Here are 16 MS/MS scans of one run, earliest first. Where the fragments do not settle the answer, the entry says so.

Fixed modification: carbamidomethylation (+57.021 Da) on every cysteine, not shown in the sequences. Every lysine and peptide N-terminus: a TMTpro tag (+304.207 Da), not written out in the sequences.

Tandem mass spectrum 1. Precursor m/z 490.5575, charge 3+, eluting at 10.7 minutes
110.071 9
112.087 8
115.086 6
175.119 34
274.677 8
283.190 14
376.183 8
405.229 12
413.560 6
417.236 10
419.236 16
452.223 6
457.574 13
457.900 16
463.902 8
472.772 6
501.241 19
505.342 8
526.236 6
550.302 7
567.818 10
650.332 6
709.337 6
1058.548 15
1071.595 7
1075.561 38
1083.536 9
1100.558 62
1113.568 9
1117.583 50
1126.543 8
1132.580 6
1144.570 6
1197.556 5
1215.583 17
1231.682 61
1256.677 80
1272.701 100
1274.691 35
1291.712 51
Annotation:
| m/z | ion |
|---|---|
| 175.119 | y_1 +R |
| 274.677 | b_2²⁺ +SR |
| 501.241 | y_4-H3PO4 |
| 1197.556 | b_7-H3PO4 |
| 457.900 | precursor-H3PO4³⁺ |
| 112.087 | imm. R-NH3 |
Likeliest peptide: SRS[Phospho]RS[Phospho]QER (prob. 25%); S[Phospho]RSRS[Phospho]QER (prob. 25%)
Same sequence; the site is what is uncertain.

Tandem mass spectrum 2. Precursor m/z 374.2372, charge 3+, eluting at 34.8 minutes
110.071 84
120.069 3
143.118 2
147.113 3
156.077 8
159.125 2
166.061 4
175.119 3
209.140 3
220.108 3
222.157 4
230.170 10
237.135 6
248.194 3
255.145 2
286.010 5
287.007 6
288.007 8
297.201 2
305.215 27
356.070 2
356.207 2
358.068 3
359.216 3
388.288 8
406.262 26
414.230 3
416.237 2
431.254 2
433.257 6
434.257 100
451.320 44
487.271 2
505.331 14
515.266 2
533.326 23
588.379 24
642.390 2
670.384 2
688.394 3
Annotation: no ion series assigned
Likeliest peptide: unassigned

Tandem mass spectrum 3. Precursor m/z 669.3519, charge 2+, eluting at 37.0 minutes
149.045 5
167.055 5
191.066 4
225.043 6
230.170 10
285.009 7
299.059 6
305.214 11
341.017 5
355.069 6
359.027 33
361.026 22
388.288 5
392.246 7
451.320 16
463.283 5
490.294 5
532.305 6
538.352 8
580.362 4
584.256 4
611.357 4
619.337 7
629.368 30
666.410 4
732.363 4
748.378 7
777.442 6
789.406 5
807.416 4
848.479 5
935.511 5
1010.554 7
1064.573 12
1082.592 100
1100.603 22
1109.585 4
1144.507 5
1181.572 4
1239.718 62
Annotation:
| m/z | ion |
|---|---|
| 451.320 | y_1 +K |
| 580.362 | y_2 +E |
| 392.246 | b_1 +S |
| 463.283 | b_2 +A |
| 777.442 | y_5-H3PO4 |
| 848.479 | y_6-H3PO4 |
| 789.406 | b_6-H3PO4 |
| 305.214 | intact tag |
Likeliest peptide: SAAGS[Phospho]EK (prob. 65%)

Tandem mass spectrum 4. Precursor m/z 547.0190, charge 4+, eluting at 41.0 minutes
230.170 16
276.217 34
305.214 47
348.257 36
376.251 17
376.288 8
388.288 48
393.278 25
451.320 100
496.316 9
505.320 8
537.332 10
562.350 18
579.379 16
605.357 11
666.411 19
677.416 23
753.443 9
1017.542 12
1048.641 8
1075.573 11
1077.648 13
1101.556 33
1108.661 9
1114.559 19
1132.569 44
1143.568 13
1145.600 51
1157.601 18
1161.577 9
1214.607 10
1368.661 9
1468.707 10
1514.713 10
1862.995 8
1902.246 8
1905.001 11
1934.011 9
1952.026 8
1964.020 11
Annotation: no ion series assigned
Likeliest peptide: unassigned

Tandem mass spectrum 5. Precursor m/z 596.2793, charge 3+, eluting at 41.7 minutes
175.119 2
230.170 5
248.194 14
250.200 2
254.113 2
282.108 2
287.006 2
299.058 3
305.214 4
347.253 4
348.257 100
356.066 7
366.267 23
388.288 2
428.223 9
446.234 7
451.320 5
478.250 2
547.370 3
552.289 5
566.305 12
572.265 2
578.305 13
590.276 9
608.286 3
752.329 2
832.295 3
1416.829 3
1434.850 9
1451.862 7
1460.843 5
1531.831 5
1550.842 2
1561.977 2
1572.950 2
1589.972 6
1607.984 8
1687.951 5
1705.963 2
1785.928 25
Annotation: no ion series assigned
Likeliest peptide: no confident match

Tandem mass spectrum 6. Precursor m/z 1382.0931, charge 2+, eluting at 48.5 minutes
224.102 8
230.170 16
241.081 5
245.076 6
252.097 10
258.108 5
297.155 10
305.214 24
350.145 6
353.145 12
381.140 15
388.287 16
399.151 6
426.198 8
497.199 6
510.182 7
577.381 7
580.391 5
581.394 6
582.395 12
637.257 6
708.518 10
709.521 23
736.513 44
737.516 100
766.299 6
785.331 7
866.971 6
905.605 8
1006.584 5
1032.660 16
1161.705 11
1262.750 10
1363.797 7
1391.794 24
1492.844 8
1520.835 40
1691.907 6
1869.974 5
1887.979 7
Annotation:
| m/z | ion |
|---|---|
| 737.516 | b_1 +K |
| 905.605 | b_3 +PA |
| 245.076 | y_2-H2O |
| 1691.907 | b_10-H3PO4 |
| 709.521 | a_1 |
| 297.155 | int PAQ |
| 426.198 | int PAQE |
| 305.214 | intact tag |
Likeliest peptide: KPAQETEETS[Phospho]SQES[Phospho]AEED (prob. 10%); KPAQET[Phospho]EETSSQES[Phospho]AEED (prob. 10%); KPAQETEET[Phospho]SSQES[Phospho]AEED (prob. 10%); KPAQETEETS[Phospho]S[Phospho]QESAEED (prob. 10%)
Same sequence; the site is what is uncertain.

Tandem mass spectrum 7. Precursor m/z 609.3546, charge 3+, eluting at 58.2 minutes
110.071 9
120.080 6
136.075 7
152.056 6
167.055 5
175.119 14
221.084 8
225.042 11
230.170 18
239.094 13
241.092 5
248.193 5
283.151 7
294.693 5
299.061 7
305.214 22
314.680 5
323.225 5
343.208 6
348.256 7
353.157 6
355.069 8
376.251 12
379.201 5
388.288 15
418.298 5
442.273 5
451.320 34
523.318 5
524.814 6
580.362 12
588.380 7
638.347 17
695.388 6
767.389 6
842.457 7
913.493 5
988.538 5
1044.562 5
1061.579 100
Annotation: no ion series assigned
Likeliest peptide: none found

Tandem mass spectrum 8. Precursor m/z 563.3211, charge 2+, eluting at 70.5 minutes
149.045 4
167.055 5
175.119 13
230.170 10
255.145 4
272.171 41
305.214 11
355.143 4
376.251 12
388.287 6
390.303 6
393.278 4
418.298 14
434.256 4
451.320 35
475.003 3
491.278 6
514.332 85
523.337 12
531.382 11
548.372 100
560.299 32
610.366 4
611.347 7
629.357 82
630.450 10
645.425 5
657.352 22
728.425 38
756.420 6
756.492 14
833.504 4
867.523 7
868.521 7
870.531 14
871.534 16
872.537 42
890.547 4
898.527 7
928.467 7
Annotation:
| m/z | ion |
|---|---|
| 175.119 | y_1 +R |
| 272.171 | y_2 +P |
| 418.298 | b_1 +I |
| 531.382 | b_2 +I |
| 630.450 | b_3 +V |
| 255.145 | y_2-NH3 |
| 610.366 | y_6-H3PO4 |
| 756.492 | b_5-H3PO4 |
| 390.303 | a_1 |
| 514.332 | precursor-H3PO4²⁺ |
| 305.214 | intact tag |
Likeliest peptide: IIVGS[Phospho]PR (prob. 75%)

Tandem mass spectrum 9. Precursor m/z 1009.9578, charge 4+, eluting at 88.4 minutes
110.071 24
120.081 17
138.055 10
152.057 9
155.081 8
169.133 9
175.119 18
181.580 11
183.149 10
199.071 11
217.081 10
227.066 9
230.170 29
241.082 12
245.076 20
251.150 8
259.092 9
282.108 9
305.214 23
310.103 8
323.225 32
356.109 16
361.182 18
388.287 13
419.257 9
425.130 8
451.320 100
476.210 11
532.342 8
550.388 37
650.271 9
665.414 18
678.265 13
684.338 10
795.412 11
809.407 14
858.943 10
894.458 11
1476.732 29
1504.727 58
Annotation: no ion series assigned
Likeliest peptide: none found

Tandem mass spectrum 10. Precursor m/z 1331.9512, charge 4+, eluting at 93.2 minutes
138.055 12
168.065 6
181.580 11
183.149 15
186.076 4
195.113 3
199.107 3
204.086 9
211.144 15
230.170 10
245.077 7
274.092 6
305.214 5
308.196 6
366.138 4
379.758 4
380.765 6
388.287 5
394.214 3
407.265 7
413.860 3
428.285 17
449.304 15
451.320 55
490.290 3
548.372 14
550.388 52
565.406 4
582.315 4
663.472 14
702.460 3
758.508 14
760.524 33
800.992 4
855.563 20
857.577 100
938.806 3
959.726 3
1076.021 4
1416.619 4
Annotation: no ion series assigned
Likeliest peptide: unidentified

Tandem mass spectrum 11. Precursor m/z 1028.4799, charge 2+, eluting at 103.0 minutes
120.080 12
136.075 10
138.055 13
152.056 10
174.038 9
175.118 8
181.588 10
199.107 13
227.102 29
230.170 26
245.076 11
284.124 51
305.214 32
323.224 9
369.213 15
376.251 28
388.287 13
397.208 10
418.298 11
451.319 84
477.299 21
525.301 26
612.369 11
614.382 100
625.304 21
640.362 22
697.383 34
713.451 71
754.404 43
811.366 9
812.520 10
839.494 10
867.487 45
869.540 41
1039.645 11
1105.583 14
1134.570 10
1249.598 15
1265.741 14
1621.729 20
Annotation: no ion series assigned
Likeliest peptide: no confident match

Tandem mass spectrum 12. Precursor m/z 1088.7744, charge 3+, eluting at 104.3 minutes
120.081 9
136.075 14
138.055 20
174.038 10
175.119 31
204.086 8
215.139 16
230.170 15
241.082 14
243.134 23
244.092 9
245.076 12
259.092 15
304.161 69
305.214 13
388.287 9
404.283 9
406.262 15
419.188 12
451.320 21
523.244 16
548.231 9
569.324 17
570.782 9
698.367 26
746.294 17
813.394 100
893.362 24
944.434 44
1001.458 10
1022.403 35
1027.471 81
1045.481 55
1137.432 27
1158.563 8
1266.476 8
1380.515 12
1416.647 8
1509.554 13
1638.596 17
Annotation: no ion series assigned
Likeliest peptide: none found

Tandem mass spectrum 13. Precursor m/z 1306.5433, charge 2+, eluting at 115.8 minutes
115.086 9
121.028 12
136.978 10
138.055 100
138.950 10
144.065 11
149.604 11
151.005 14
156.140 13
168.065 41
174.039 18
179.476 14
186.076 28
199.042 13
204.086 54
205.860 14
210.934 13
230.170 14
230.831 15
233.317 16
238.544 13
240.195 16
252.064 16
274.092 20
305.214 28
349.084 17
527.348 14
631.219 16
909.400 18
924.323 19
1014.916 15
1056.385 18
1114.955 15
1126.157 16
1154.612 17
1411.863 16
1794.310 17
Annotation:
| m/z | ion |
|---|---|
| 924.323 | y_7 |
| 305.214 | intact tag |
Likeliest peptide: NCSCNGTTWRFSGQS[Phospho]YM[Oxidation]R (prob. 15%); NCSCNGTTWRFS[Phospho]GQSYM[Oxidation]R (prob. 10%); NCS[Phospho]CNGTTWRFSGQSYM[Oxidation]R (prob. 10%); NCSCNGTTWRFSGQSY[Phospho]M[Oxidation]R (prob. 5%)
Same sequence; the site is what is uncertain.

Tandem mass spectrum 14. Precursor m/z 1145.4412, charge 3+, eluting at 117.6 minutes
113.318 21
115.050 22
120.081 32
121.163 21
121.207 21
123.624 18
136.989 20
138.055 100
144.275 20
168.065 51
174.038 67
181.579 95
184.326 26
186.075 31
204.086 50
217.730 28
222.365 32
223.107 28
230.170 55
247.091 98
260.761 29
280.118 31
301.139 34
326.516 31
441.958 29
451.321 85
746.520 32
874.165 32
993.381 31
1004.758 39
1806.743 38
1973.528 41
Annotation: no ion series assigned
Likeliest peptide: no reliable match

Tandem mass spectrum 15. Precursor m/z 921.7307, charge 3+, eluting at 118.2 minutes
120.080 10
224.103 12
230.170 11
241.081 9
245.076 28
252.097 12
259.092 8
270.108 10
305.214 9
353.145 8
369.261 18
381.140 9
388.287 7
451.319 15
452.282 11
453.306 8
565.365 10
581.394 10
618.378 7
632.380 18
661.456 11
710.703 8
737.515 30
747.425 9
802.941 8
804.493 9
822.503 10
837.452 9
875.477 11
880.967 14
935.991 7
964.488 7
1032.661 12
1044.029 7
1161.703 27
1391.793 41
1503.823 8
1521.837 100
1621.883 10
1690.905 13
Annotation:
| m/z | ion |
|---|---|
| 737.515 | b_1 +K |
| 369.261 | b_1²⁺ |
| 453.306 | b_3²⁺ +PA |
| 632.380 | b_6²⁺ +QET |
| 1521.837 | b_8 +EE |
| 245.076 | y_2-H2O |
| 1503.823 | b_8-H2O |
| 802.941 | b_9-H3PO4²⁺ |
| 305.214 | intact tag |
Likeliest peptide: KPAQETEET[Phospho]SSQES[Phospho]AEED (prob. 25%); KPAQETEET[Phospho]S[Phospho]SQESAEED (prob. 15%); KPAQETEETS[Phospho]SQES[Phospho]AEED (prob. 15%); KPAQETEET[Phospho]SS[Phospho]QESAEED (prob. 15%)
Same sequence; the site is what is uncertain.

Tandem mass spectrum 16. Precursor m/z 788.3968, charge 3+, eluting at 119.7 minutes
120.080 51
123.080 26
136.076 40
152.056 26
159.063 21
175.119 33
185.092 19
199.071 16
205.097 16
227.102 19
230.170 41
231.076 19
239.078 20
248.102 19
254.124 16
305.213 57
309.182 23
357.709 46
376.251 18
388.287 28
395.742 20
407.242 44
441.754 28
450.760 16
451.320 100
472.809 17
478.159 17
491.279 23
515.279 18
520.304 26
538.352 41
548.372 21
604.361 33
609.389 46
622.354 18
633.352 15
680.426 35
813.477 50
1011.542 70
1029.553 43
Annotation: no ion series assigned
Likeliest peptide: unknown

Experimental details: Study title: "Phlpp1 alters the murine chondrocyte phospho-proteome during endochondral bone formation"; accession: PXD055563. The origin of the sample is Mus musculus. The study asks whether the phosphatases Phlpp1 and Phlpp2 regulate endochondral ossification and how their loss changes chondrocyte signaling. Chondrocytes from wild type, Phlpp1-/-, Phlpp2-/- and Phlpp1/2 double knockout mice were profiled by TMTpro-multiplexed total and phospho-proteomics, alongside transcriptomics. Experimental condition: material: chondrocytes; extract: phosphopeptide enriched (Fe-NTA); fraction: 03. Proteins were digested with trypsin. Data were collected on Orbitrap Fusion Lumos.